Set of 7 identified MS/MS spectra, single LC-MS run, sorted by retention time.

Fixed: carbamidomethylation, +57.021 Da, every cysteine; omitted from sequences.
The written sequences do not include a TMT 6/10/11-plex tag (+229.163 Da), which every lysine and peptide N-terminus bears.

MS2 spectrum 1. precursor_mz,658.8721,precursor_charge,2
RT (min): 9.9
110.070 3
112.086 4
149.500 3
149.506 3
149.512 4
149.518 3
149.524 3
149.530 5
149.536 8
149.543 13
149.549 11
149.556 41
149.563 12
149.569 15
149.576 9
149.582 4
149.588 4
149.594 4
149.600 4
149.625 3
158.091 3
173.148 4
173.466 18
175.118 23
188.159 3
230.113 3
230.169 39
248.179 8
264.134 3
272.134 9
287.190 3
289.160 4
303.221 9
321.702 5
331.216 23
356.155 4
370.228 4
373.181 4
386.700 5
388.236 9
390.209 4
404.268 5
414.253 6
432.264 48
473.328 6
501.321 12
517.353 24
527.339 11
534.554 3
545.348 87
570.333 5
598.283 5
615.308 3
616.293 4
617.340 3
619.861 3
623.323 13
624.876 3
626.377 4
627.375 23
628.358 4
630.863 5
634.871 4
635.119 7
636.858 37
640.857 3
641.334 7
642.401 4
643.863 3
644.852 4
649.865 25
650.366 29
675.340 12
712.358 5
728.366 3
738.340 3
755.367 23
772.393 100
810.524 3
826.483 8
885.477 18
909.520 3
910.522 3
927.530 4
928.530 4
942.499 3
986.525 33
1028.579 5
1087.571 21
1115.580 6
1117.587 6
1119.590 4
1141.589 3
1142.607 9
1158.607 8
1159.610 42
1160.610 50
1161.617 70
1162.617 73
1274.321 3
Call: TTLPPSTTNR, probability 0.99
Explained peaks: 112.09 imm. R-NH3, 158.09 y1-NH3, 175.12 y1, 230.17 intact tag, 272.13 y2-NH3, 289.16 y2, 303.22 a1, 331.22 b1, 373.18 y3-NH3, 386.70 y7++, 390.21 y3, 404.27 a2, 414.25 b2-H2O, 432.26 b2, 517.35 a3, 527.34 b3-H2O, 545.35 b3, 598.28 int PPSTTN, 642.40 b4, 649.87 precursor-H2O++, 650.37 precursor-H2O++ isotope, 675.34 y6, 755.37 y7-NH3, 772.39 y7, 826.48 b6, 885.48 y8, 909.52 b7-H2O, 910.52 b7-H2O isotope, 927.53 b7, 928.53 b7 isotope, 986.53 y9, 1028.58 b8

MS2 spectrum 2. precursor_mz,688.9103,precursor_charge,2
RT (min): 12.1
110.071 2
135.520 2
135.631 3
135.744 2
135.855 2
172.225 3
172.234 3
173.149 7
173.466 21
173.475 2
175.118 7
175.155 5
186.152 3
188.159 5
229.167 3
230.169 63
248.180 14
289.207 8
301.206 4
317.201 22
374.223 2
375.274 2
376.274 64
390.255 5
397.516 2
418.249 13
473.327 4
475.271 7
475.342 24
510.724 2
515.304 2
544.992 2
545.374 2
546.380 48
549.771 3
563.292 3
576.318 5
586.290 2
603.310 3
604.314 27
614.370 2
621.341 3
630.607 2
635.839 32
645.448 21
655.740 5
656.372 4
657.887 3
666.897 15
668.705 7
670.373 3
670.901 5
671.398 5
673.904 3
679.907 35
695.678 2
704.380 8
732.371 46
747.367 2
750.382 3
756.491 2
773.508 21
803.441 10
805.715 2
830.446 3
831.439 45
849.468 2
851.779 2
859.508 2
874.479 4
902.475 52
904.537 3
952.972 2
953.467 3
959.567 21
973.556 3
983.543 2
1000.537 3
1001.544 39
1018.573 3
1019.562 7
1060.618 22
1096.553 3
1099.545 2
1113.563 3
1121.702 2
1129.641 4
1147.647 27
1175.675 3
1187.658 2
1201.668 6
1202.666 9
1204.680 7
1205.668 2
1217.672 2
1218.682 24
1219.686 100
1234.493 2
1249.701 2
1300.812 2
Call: STGEQVAVK, probability 0.99
Explained peaks: 230.17 intact tag, 289.21 a1, 317.20 b1, 376.27 y1, 390.26 a2, 418.25 b2, 475.27 b3, 475.34 y2, 546.38 y3, 576.32 a4, 604.31 b4, 645.45 y4, 679.91 precursor-H2O++, 704.38 a5, 732.37 b5, 773.51 y5, 803.44 a6, 831.44 b6, 874.48 a7, 902.48 b7, 959.57 y7, 1001.54 b8, 1060.62 y8

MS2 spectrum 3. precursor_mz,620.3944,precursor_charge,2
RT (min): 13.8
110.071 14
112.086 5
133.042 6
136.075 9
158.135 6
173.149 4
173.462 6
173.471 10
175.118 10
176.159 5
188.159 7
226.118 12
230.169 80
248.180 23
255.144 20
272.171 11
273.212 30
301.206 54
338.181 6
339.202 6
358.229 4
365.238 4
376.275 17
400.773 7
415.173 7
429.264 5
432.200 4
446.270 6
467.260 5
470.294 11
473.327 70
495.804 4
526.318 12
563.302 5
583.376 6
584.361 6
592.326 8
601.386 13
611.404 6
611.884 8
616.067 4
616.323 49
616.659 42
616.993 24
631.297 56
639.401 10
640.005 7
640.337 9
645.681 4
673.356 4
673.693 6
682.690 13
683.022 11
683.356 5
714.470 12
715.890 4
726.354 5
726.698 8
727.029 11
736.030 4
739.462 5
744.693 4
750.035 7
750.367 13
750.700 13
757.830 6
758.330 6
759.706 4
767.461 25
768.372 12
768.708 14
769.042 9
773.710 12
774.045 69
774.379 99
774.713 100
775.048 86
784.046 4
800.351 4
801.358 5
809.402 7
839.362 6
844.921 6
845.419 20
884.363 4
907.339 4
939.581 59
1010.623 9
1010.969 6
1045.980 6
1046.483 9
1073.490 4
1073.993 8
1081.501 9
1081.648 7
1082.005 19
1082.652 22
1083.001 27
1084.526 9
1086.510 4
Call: APQIQPK, probability 0.98
Explained peaks: 230.17 intact tag, 273.21 a1, 301.21 b1, 339.20 int PQI, 376.28 y1, 467.26 int PQIQ, 470.29 y6++, 473.33 y2, 526.32 b3, 583.38 y3-H2O, 584.36 y3-NH3, 601.39 y3, 611.40 a4, 611.88 precursor-NH3++, 639.40 b4, 714.47 y4, 739.46 a5, 767.46 b5, 939.58 y6

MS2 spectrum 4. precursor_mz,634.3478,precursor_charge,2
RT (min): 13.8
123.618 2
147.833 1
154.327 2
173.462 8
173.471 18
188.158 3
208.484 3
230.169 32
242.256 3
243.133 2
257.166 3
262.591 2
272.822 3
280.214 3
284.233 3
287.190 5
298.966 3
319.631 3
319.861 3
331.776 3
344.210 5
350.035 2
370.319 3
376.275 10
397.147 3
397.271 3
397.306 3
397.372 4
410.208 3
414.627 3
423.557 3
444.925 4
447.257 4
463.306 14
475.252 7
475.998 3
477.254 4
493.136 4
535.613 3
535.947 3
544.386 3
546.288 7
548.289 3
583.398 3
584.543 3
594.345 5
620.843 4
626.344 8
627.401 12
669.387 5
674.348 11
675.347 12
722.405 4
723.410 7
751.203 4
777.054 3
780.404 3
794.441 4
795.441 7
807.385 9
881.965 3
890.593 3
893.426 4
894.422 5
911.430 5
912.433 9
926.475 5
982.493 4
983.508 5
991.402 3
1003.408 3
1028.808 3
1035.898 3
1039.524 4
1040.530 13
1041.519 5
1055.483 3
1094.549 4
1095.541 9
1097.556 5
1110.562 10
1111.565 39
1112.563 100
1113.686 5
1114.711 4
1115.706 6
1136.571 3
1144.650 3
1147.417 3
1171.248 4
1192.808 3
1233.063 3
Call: GGMAQMSK, probability 0.90
Explained peaks: 230.17 intact tag, 287.19 b1, 344.21 b2, 376.28 y1, 447.26 a3, 463.31 y2, 475.25 b3, 546.29 b4, 594.35 y3, 674.35 b5, 722.41 y4

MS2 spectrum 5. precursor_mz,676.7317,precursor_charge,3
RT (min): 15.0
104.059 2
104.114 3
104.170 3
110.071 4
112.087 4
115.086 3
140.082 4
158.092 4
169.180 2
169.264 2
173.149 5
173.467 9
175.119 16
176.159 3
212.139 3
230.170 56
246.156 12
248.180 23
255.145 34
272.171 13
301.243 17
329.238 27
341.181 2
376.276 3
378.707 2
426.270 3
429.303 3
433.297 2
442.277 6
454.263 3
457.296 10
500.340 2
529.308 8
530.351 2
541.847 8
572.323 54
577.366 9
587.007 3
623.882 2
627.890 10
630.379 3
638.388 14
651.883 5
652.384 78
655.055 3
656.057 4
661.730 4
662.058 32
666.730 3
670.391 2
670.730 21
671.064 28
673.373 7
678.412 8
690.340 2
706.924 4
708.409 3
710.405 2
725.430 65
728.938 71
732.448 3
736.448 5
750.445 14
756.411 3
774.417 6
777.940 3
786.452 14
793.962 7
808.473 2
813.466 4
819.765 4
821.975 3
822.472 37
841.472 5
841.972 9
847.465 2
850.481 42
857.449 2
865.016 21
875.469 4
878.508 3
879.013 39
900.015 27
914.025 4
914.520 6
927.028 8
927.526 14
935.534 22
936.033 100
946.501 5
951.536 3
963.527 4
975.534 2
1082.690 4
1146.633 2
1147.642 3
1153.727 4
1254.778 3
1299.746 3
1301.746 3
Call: VQDTTTAKPVSGLPR, probability 0.99
Explained peaks: 112.09 imm. R-NH3, 158.09 y1-NH3, 175.12 y1, 230.17 intact tag, 255.15 y2-NH3, 272.17 y2, 301.24 a1, 329.24 b1, 341.18 int PVSG, 429.30 a2, 442.28 y4, 454.26 int PVSGL, 457.30 b2, 529.31 y5, 530.35 int TAK, 541.85 y8++, 572.32 b3, 577.37 y9++, 627.89 y10++, 652.38 b8++, 670.73 precursor-H2O+++, 671.06 precursor-NH3+++, 673.37 b4, 678.41 y11++, 708.41 y7-NH3, 725.43 y7, 728.94 y12++, 750.45 b10++, 756.41 b5-H2O, 774.42 b5, 777.94 y13-NH3++, 786.45 y13++, 793.96 b11++, 813.47 b12-H2O++, 822.47 b12++, 841.47 y14-H2O++, 841.97 y14-NH3++, 850.48 y14++, 857.45 b6-H2O, 875.47 b6, 879.01 b13++, 946.50 b7, 1082.69 y8, 1153.73 y9, 1254.78 y10

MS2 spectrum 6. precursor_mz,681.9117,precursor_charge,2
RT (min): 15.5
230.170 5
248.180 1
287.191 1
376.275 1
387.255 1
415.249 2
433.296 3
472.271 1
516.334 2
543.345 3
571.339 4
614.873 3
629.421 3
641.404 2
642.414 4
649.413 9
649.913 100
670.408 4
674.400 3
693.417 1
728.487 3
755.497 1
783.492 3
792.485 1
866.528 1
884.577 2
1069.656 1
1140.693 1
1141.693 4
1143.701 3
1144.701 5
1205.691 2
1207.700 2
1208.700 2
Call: GQGVVLM(+15.99)GK, probability 0.90
Explained peaks: 230.17 intact tag, 287.19 b1, 376.28 y1, 387.26 a2, 415.25 b2, 433.30 y2, 472.27 b3, 516.33 y3-CH4SO, 543.35 a4, 571.34 b4, 629.42 y4-CH4SO, 642.41 a5, 649.91 precursor-CH4SO++, 670.41 b5, 693.42 y4, 728.49 y5-CH4SO, 755.50 a6, 783.49 b6, 792.49 y5, 866.53 b7-CH4SO, 884.58 y7-CH4SO

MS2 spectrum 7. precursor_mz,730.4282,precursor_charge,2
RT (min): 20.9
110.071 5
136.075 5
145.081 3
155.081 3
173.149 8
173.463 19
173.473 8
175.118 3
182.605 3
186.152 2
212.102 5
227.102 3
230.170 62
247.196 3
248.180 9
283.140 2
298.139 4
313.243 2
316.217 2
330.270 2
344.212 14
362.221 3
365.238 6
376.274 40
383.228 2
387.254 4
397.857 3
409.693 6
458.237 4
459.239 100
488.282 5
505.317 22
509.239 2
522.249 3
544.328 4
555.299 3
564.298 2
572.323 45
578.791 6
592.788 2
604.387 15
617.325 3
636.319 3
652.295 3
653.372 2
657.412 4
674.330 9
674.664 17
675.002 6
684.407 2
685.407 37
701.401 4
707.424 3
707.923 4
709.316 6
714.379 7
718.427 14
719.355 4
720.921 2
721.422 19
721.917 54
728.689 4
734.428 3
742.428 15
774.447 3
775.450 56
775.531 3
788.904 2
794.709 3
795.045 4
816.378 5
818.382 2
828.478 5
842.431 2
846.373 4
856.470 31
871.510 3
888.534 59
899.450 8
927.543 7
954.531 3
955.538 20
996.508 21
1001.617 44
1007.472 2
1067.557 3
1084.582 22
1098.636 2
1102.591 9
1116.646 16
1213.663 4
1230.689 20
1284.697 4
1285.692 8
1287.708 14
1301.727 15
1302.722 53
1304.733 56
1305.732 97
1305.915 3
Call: NDILGNVEK, probability 0.99
Explained peaks: 230.17 intact tag, 316.22 a1, 344.21 b1, 376.27 y1, 459.24 b2, 505.32 y2, 544.33 a3, 555.30 b3-NH3, 572.32 b3, 604.39 y3, 657.41 a4, 685.41 b4, 701.40 y4-NH3, 718.43 y4, 721.42 precursor-H2O++, 721.92 precursor-NH3++, 742.43 b5, 775.45 y5, 828.48 a6, 856.47 b6, 871.51 y6-NH3, 888.53 y6, 927.54 a7, 955.54 b7, 1001.62 y7, 1067.56 b8-NH3, 1084.58 b8, 1098.64 y8-H2O, 1116.65 y8

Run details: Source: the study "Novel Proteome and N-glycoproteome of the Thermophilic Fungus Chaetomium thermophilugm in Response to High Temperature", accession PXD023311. Taxonomy: Thermochaetoides thermophila. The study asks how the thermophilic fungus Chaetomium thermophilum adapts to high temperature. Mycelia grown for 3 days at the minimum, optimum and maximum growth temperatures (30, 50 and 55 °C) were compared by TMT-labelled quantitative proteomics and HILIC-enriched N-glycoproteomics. Sample conditions: strain: CGMCC 3.17990; material: mycelium; medium: CCM medium; time: 3 days growth; temperature: 30, 50 and 55 °C mixed in one TMT set; fraction: 16. Protease used: trypsin. Note that the data were acquired on Q Exactive Plus with HCD fragmentation.